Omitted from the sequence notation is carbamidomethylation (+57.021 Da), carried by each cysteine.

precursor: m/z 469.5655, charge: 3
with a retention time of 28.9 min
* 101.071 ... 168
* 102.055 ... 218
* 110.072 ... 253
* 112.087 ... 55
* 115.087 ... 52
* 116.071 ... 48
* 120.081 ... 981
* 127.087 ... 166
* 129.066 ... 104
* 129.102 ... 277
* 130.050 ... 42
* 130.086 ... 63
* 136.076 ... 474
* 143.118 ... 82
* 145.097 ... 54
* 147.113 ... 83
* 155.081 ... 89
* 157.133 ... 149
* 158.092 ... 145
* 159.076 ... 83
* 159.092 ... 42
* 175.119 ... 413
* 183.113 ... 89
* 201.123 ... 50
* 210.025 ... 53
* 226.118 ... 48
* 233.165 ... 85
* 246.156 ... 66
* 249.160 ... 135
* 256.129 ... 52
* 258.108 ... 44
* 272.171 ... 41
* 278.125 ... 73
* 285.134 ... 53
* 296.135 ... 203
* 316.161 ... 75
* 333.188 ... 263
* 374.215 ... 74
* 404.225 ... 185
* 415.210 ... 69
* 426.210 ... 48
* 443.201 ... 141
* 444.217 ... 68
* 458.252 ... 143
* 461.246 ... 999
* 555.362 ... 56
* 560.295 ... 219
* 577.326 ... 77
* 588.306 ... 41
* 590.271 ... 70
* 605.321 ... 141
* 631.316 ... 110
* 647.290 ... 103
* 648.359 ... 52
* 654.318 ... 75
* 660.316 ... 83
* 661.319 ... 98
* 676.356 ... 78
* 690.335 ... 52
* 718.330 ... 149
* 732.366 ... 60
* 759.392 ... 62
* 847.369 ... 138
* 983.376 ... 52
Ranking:
* ASHFFGAEVGAGTR, probability 99%
Modifications: none; Molecular formula: C62H91N19O19; Theoretical neutral mass: 1405.6739 Da; Precursor error: +0.6 ppm; Bonds covered: 11 of 13; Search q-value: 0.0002; From protein: Oxidoreductase (PHATRDRAFT_17487, B7FPF9); Protein positions: 168-181; Organism: Phaeodactylum tricornutum; Precursor neutral mass: 1405.675 Da
Explained peaks:
* 101.071 ... 168 = GA-CO internal
* 102.055 ... 218 = imm E
* 110.072 ... 253 = imm H
* 112.087 ... 55 = imm R-NH3
* 115.087 ... 52 = unassigned
* 116.071 ... 48 = unassigned
* 120.081 ... 981 = imm F
* 127.087 ... 166 = unassigned
* 129.066 ... 104 = GA internal
* 129.102 ... 277 = unassigned
* 130.050 ... 42 = unassigned
* 130.086 ... 63 = unassigned
* 136.076 ... 474 = unassigned
* 143.118 ... 82 = unassigned
* 145.097 ... 54 = unassigned
* 147.113 ... 83 = unassigned
* 155.081 ... 89 = unassigned
* 157.133 ... 149 = unassigned
* 158.092 ... 145 = y1-NH3
* 159.076 ... 83 = b2
* 159.092 ... 42 = unassigned
* 175.119 ... 413 = y1
* 183.113 ... 89 = unassigned
* 201.123 ... 50 = unassigned
* 210.025 ... 53 = unassigned
* 226.118 ... 48 = unassigned
* 233.165 ... 85 = unassigned
* 246.156 ... 66 = unassigned
* 249.160 ... 135 = unassigned
* 256.129 ... 52 = unassigned
* 258.108 ... 44 = GAE internal
* 272.171 ... 41 = unassigned
* 278.125 ... 73 = b3-H2O
* 285.134 ... 53 = HF internal
* 296.135 ... 203 = b3
* 316.161 ... 75 = y3-NH3
* 333.188 ... 263 = y3
* 374.215 ... 74 = unassigned
* 404.225 ... 185 = y4
* 415.210 ... 69 = a4
* 426.210 ... 48 = unassigned
* 443.201 ... 141 = b4
* 444.217 ... 68 = y5-NH3
* 458.252 ... 143 = unassigned
* 461.246 ... 999 = y5
* 555.362 ... 56 = unassigned
* 560.295 ... 219 = unassigned
* 577.326 ... 77 = unassigned
* 588.306 ... 41 = unassigned
* 590.271 ... 70 = b5
* 605.321 ... 141 = unassigned
* 631.316 ... 110 = unassigned
* 647.290 ... 103 = b6
* 648.359 ... 52 = unassigned
* 654.318 ... 75 = unassigned
* 660.316 ... 83 = unassigned
* 661.319 ... 98 = unassigned
* 676.356 ... 78 = unassigned
* 690.335 ... 52 = a7
* 718.330 ... 149 = b7
* 732.366 ... 60 = unassigned
* 759.392 ... 62 = unassigned
* 847.369 ... 138 = b8
* 983.376 ... 52 = unassigned
Further peaks fit a co-eluting peptide: RFPGFATAGEQAR [z=3] - 246.156 y2; 374.215 y3; 458.252 b4; 605.321 b5; 631.316 y6; 676.356 b6; 732.366 y7

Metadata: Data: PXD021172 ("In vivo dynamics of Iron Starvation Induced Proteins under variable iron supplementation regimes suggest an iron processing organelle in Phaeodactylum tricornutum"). The sample originates from Phaeodactylum tricornutum. Experimental condition: material: cells. Peptides were generated by digestion with trypsin. Instrument | Q Exactive Plus.